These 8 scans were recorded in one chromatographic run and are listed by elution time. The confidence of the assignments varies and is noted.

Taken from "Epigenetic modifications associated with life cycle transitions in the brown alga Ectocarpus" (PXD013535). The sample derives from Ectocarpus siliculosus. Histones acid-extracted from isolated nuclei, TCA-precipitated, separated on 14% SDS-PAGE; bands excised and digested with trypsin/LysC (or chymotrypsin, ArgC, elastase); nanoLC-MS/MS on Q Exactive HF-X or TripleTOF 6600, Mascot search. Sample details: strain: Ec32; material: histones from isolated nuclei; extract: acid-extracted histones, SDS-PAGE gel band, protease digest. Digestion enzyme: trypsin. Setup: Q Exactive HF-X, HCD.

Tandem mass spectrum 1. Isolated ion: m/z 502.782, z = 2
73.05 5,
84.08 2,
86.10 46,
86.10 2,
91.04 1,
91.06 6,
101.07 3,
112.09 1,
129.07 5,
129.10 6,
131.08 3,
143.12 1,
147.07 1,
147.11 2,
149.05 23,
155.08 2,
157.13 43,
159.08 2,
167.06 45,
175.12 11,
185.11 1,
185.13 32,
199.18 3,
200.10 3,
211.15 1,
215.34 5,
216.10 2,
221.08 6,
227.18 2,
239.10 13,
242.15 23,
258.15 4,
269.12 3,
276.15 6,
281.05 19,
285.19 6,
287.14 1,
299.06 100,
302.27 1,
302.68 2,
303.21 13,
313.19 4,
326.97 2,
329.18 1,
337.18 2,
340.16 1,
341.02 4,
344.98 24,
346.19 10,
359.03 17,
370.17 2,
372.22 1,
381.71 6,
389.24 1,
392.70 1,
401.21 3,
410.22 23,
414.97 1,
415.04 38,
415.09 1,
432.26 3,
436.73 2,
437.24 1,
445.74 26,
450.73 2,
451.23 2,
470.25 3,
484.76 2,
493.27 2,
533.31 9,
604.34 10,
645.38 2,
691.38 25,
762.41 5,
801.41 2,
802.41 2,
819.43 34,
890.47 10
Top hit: LAGASATEKR with an M+1 precursor
ID confidence: almost certain
Protein's organism: Ectocarpus siliculosus
Labelled peaks:
y1+ 175.12
y2+ 303.21
y3+ 432.26
y4+ 533.31
y5+ 604.34
y5++ 302.68
y6+ 691.38
y6++ 346.19
y7+ 762.41
y7++ 381.71
y8+ 819.43
y8++ 410.22
y9+ 890.47
y9++ 445.74
b2+ 185.13
b3+ 242.15
b4+ 313.19
y6-H2O++ 337.18
y8-NH3+ 802.41
y8-H2O++ 401.21
a2+ 157.13
a4+ 285.19
precursor-H2O++ 493.27
internal AG-CO 101.07
internal AG 129.07
internal AS-CO 131.08
internal AS 159.08
internal AGA 200.10
internal GAS 216.10
internal EK 258.15
internal AGAS 287.14
immonium K-NH3 84.08
immonium L/I 86.10
immonium R-NH3 112.09

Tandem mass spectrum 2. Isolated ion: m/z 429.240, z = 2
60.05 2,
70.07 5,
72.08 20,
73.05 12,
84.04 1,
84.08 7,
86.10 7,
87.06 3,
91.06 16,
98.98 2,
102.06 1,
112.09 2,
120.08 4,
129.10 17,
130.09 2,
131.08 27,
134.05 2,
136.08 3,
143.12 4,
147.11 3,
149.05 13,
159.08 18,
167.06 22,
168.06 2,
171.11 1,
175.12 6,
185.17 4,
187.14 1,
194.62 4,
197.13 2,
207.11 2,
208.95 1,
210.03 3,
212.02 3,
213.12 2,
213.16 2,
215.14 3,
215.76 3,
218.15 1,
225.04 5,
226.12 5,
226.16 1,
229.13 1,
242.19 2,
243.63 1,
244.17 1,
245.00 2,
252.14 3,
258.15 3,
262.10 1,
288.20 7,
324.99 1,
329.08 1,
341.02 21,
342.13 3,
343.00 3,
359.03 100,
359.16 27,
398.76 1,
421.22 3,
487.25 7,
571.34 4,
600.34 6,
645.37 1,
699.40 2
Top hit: SAVLKPQN(deam)
ID confidence: almost certain
Protein's organism: Ectocarpus siliculosus
Labelled peaks:
y1+ 134.05
y2+ 262.10
y3+ 359.16
y4+ 487.25
y5+ 600.34
y6+ 699.40
b2+ 159.08
b3+ 258.15
y3-NH3+ 342.13
a1+ 60.05
a2+ 131.08
immonium P 70.07
immonium V 72.08
immonium Q-NH3 84.04
immonium K-NH3 84.08
immonium L/I 86.10

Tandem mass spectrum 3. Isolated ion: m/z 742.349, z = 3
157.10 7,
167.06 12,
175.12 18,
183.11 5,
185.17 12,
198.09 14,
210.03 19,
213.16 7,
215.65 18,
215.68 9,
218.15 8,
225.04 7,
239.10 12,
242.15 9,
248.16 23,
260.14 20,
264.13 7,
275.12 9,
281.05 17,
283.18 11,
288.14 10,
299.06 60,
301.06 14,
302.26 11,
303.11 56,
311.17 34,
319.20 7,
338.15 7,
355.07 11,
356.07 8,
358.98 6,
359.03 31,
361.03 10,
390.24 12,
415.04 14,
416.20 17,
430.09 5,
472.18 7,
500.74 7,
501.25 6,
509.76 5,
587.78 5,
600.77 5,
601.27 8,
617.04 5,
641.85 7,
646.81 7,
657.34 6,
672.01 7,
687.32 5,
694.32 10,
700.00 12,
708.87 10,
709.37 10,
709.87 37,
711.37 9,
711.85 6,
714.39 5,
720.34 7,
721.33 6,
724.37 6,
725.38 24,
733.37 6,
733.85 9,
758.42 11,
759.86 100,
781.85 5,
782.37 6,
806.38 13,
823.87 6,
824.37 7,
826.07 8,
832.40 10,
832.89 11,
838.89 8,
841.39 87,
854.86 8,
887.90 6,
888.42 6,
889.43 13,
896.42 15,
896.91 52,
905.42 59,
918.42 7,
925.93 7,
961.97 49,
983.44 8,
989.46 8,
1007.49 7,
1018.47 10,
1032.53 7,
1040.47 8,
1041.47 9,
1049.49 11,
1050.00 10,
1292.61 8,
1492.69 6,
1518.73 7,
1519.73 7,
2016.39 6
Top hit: GAC(pam)LQYPEHTRESYEAATK
ID confidence: more likely than not
Labelled peaks:
y2+ 248.16
y3+ 319.20
y4+ 390.24
y5++ 260.14
y11+ 1292.61
y11++ 646.81
y13+ 1518.73
y13++ 759.86
y14++ 841.39
y15++ 905.42
y16++ 961.97
b3+ 303.11
b4+ 416.20
y14-H2O++ 832.40
y14-NH3++ 832.89
y15-H2O++ 896.42
y15-NH3++ 896.91
y17-NH3++ 1040.47
a3+ 275.12
internal LQ 242.15
internal C(pam)L 288.14
y13+ 13C 1519.73

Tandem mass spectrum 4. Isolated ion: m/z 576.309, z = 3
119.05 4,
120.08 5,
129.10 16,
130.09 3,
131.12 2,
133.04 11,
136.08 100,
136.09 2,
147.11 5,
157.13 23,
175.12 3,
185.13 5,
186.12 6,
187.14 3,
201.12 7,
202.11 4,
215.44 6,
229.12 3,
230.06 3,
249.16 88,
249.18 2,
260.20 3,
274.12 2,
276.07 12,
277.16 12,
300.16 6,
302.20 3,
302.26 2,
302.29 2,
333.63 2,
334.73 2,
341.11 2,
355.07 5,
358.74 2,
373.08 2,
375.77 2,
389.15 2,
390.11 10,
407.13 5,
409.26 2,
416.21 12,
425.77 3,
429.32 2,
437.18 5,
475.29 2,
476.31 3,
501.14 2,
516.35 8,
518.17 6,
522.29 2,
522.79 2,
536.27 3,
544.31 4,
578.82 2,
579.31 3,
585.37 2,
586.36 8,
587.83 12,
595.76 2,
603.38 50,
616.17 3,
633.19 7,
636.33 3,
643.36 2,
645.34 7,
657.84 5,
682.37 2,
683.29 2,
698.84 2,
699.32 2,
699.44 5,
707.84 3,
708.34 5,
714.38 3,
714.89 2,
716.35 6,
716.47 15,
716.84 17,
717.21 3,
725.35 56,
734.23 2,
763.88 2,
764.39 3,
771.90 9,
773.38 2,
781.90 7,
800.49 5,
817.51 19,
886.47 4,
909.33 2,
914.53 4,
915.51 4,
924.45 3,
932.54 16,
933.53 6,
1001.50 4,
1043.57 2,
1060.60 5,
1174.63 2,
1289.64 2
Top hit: AIDIGKQN(deam)GWVKPGDK
ID confidence: highly likely
Protein's organism: Ectocarpus siliculosus
Labelled peaks:
y1+ 147.11
y4+ 416.21
y5+ 544.31
y8+ 886.47
y9+ 1001.50
y12++ 657.84
y13++ 714.38
y14++ 771.90
b2+ 185.13
b3+ 300.16
y1-H2O+ 129.10
y1-NH3+ 130.09
b15-H2O++ 781.90
a2+ 157.13

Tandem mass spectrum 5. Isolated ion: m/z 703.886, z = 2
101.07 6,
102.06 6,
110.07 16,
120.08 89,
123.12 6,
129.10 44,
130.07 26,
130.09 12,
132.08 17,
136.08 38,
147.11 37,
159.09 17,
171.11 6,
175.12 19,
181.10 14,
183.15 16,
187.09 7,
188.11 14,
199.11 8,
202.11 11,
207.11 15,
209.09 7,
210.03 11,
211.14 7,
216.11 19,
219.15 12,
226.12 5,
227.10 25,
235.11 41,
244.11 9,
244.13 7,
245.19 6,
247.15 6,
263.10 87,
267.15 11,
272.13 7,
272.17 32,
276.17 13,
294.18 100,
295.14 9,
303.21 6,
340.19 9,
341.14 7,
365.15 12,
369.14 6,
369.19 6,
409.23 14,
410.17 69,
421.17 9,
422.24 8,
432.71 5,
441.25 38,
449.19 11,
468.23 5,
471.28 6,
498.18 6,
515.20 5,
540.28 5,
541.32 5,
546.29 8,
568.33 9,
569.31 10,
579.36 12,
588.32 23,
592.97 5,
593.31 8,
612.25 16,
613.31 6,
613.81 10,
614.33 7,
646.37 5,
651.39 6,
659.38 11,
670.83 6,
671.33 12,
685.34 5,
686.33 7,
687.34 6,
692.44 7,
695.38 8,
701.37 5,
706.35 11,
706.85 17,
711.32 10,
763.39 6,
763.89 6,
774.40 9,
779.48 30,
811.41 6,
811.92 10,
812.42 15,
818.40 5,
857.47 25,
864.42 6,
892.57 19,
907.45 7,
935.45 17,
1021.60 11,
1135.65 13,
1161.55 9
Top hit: N(deam)GVNELSIYLRK
ID confidence: almost certain
Protein's organism: Ectocarpus siliculosus
Labelled peaks:
y1+ 147.11
y2+ 303.21
y4+ 579.36
y5+ 692.44
y6+ 779.48
y7+ 892.57
y8+ 1021.60
y9+ 1135.65
y9++ 568.33
y11++ 646.37
b3+ 272.13
b5+ 515.20
y1-H2O+ 129.10
y1-NH3+ 130.09
b4-NH3+ 369.14
b5-NH3+ 498.18
precursor-NH3++ 695.38
immonium E 102.06
immonium Y 136.08

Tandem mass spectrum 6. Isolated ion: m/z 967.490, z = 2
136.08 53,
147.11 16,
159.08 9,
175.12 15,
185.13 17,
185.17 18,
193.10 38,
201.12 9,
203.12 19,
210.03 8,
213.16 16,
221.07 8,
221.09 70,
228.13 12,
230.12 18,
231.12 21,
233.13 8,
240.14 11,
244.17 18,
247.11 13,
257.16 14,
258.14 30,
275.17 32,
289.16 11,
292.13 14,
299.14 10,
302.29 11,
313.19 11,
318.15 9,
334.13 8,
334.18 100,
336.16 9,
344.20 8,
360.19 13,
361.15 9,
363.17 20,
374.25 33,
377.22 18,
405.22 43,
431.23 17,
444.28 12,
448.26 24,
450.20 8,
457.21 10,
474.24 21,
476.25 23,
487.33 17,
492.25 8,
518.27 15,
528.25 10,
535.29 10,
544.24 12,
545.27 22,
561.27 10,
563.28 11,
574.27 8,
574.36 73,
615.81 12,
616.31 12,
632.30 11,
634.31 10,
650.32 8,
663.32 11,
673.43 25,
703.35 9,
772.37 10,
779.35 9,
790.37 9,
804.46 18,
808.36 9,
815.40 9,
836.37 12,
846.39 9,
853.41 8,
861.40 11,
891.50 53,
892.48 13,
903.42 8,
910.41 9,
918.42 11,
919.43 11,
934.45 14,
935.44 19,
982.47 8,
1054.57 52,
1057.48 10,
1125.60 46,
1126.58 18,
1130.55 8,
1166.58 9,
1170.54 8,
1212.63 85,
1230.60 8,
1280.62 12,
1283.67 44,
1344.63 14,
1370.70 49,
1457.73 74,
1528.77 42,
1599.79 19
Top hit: GYLAASSASAYSMVSLVQK with an M+1 precursor
ID confidence: almost certain
Protein's organism: Ectocarpus siliculosus
Labelled peaks:
y1+ 147.11
y2+ 275.17
y3+ 374.25
y4+ 487.33
y5+ 574.36
y6+ 673.43
y7+ 804.46
y8+ 891.50
y9+ 1054.57
y10+ 1125.60
y11+ 1212.63
y12+ 1283.67
y13+ 1370.70
y14+ 1457.73
y15+ 1528.77
y16+ 1599.79
b2+ 221.09
b3+ 334.18
b4+ 405.22
b5+ 476.25
b6+ 563.28
b7+ 650.32
y2-H2O+ 257.16
y2-NH3+ 258.14
b6-H2O+ 545.27
b7-H2O+ 632.30
b8-H2O+ 703.35
b9-H2O+ 790.37
b10-H2O+ 861.40
a2+ 193.10
a4+ 377.22
a5+ 448.26
internal AS 159.08
internal LA 185.13
internal LV-CO 185.17
internal SL 201.12
internal MV-CO 203.12
internal LV 213.16
internal VQ 228.13
internal AAS 230.12
internal MV 231.12
internal SMV 318.15
internal MVSL 431.23
immonium Y 136.08

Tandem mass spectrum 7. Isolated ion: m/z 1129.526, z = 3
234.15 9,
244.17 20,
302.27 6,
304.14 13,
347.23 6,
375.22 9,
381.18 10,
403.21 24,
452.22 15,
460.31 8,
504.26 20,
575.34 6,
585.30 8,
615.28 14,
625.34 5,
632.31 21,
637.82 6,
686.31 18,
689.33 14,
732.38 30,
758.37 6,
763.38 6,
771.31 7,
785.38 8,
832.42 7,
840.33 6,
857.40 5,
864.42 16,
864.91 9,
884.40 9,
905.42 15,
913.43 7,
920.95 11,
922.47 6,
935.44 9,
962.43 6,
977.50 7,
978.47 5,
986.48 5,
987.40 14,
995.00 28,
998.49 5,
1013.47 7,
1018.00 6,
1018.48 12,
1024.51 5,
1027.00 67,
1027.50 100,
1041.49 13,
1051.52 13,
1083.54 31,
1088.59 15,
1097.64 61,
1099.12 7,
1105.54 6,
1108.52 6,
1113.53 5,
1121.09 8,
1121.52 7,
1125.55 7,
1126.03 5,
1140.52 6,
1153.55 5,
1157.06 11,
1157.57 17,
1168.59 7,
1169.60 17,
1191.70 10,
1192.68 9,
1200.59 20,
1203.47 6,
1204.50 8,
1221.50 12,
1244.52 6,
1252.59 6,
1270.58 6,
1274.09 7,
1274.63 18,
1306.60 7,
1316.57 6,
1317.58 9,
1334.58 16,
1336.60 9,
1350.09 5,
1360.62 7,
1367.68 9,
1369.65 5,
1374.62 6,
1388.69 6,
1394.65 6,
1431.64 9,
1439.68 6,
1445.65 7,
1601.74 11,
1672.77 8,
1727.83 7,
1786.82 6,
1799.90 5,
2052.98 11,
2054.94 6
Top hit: M(ox)RVTQGC(triox)FSFLPDLSDDQIKQQVSYAMSK
ID confidence: highly likely
Protein's organism: Ectocarpus siliculosus
Labelled peaks:
y2+ 234.15
y6+ 686.31
y7+ 785.38
y8+ 913.43
y9+ 1041.49
y10+ 1169.60
y10++ 585.30
y13++ 763.38
y15+ 1727.83
y15++ 864.42
y16++ 920.95
y17++ 978.47
y18+ 2052.98
y18++ 1027.00
y19++ 1083.54
y20++ 1157.06
y21++ 1200.59
b2+ 304.14
b3+ 403.21
b4+ 504.26
b5+ 632.31
b6+ 689.33
b7+ 840.33
b8+ 987.40
b10+ 1221.50
b11+ 1334.58
b12+ 1431.64
b24++ 1394.65
y18-H2O++ 1018.00
y18-NH3++ 1018.48
b6-CH4SO+ 625.34
b11-CH4SO+ 1270.58
b11-H2O+ 1316.57
b11-NH3+ 1317.58
a3+ 375.22
y18++ 13C 1027.50
y20++ 13C 1157.57

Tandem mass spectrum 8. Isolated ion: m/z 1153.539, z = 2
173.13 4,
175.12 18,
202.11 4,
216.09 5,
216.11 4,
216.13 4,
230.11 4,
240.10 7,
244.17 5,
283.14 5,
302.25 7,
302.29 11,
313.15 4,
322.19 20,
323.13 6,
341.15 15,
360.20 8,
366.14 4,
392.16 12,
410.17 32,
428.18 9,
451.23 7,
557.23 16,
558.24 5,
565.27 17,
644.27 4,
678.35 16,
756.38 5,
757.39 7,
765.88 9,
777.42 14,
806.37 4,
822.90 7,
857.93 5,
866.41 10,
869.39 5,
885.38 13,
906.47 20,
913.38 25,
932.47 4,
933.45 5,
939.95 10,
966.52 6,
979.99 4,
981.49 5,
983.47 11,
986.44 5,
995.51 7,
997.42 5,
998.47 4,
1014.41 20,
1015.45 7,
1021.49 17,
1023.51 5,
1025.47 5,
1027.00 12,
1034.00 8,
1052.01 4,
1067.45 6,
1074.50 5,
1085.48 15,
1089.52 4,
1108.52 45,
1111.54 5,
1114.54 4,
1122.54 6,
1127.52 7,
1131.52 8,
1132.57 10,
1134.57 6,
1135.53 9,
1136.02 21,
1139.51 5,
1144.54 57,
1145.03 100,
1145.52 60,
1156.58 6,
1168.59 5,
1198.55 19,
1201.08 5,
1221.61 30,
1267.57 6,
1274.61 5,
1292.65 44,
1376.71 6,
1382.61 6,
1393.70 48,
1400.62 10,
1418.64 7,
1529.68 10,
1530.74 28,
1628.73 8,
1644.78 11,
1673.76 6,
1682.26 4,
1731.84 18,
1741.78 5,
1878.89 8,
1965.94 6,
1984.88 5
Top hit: (fo)-PNTSFSNHTALSDEVLNEFR
ID confidence: more likely than not
Labelled peaks:
y1+ 175.12
y2+ 322.19
y3+ 451.23
y4+ 565.27
y5+ 678.35
y6+ 777.42
y7+ 906.47
y8+ 1021.49
y9+ 1108.52
y10+ 1221.61
y11+ 1292.65
y12+ 1393.70
y13+ 1530.74
y13++ 765.88
y14+ 1644.78
y14++ 822.90
y15+ 1731.84
y15++ 866.41
y16+ 1878.89
y16++ 939.95
y17+ 1965.94
y17++ 983.47
y18++ 1034.00
b2+ 240.10
b3+ 341.15
b4+ 428.18
b8+ 913.38
b9+ 1014.41
b10+ 1085.48
b11+ 1198.55
b13+ 1400.62
b14+ 1529.68
b15+ 1628.73
b16+ 1741.78
b18+ 1984.88
y18-NH3++ 1025.47
b3-H2O+ 323.13
b4-H2O+ 410.17
b5-H2O+ 557.23
b6-H2O+ 644.27
b9-NH3+ 997.42
b10-H2O+ 1067.45
b12-H2O+ 1267.57
b13-H2O+ 1382.61
a3+ 313.15
a8+ 885.38
a9+ 986.44
precursor-H2O++ 1144.54
precursor-NH3++ 1145.03